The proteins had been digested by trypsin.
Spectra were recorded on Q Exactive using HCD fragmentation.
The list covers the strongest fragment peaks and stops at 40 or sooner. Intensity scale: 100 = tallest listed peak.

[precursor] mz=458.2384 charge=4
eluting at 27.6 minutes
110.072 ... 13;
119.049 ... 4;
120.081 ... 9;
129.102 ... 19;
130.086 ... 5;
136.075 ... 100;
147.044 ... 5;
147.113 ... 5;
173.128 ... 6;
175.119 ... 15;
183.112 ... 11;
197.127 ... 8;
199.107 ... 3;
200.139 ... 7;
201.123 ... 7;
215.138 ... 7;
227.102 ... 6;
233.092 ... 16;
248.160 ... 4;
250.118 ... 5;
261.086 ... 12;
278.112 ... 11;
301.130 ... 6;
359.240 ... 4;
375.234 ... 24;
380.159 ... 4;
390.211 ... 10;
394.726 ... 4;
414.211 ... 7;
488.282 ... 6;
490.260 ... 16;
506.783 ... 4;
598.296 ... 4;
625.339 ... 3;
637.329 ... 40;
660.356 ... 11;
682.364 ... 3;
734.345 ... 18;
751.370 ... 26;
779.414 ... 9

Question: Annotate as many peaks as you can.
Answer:
175.119  y1 +R
359.240  y3 +IA
488.282  y4 +E
625.339  y5 +H
682.364  y6 +G
779.414  y7 +P
390.211  y7++
414.211  b3 +LYH
598.296  b5 +PS
110.072  imm H
136.075  imm Y

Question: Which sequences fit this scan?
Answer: LYHPSLPENPGHEIAR
P(correct): 0.99